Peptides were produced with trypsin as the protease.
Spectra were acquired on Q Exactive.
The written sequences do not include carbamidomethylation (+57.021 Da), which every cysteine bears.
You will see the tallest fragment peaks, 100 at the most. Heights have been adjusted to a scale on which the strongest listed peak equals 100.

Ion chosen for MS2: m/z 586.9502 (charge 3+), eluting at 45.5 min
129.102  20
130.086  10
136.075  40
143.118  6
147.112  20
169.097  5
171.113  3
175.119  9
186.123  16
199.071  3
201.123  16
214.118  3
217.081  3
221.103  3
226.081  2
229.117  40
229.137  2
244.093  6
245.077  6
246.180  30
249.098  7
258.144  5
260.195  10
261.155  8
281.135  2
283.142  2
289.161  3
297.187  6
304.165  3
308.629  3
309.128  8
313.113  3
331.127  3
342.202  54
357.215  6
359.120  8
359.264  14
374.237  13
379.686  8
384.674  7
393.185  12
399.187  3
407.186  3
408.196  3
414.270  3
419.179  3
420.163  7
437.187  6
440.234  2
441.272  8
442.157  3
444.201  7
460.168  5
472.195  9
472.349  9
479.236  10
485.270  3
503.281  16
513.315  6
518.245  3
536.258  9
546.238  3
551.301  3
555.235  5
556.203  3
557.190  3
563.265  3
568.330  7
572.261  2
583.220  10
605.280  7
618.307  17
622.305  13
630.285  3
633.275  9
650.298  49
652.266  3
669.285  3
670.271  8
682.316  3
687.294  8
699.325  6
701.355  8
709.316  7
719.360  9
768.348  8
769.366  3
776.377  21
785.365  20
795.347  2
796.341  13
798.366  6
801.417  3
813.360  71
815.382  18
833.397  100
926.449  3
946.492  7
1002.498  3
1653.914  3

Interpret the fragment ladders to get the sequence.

The neutral mass calculated from the precursor m/z 586.9502 and charge 3+ is 1757.829 Da.

y ions in order from the C-terminus, measured from water plus a proton (19.018):
y1 147.112: +128.094 = K
y2 260.195: +113.083 = L/I
y3 374.237: +114.042 = N
y4 503.281: +129.044 = E
y5 618.307: +115.026 = D
y6 719.360: +101.053 = T
y7 776.377: +57.017 = G
y8 833.397: +57.020 = G
y9 946.492: +113.095 = L/I
What remains between the final y ion and the whole peptide (MH+)? 812.34 = a gap, left open

b series read N-terminus first; origin at a proton (1.007):
b2 214.118: +213.111 = possibly G + R, or N + V
b4 479.236: +265.118 = possibly H + Q
b5 536.258: +57.022 = G
b6 650.298: +114.040 = N
b7 813.360: +163.062 = Y
b8 926.449: +113.089 = L/I

The steps fix [213.111 Da][265.118 Da]GNYLGGTDENLK, where a mass stands for residues that they leave open. Each L may be isoleucine.

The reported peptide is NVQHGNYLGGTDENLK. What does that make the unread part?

NV accounts for the 213.111 gap (calc. 213.111).
QH accounts for the 265.118 gap (calc. 265.117).
The whole peptide comes to 1757.833 Da, against 1757.829 measured.

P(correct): 0.99
Fragment ions:
129.102: y1-H2O
130.086: y1-NH3
136.075: immonium Y
143.118: int LG-CO
147.112: y1
171.113: int LG
186.123: a2
199.071: int TD-H2O
214.118: b2
217.081: int TD
226.081: int EN-H2O
244.093: int EN
245.077: int DE
260.195: y2
309.128: int HGN
331.127: int GGTD
357.215: y3-NH3
359.120: int DEN
374.237: y3
379.686: y7-H2O 2+
407.186: b7 2+
408.196: y8-H2O 2+
437.187: int QHGN
460.168: int TDEN
472.195: int HGNY
479.236: b4
485.270: y4-H2O
503.281: y4
518.245: b5-H2O
536.258: b5
618.307: y5
622.305: a6
633.275: b6-NH3
650.298: b6
701.355: y6-H2O
719.360: y6
776.377: y7
785.365: a7
795.347: b7-H2O
796.341: b7-NH3
798.366: b15-NH3 2+
813.360: b7
815.382: y8-H2O
833.397: y8
926.449: b8
946.492: y9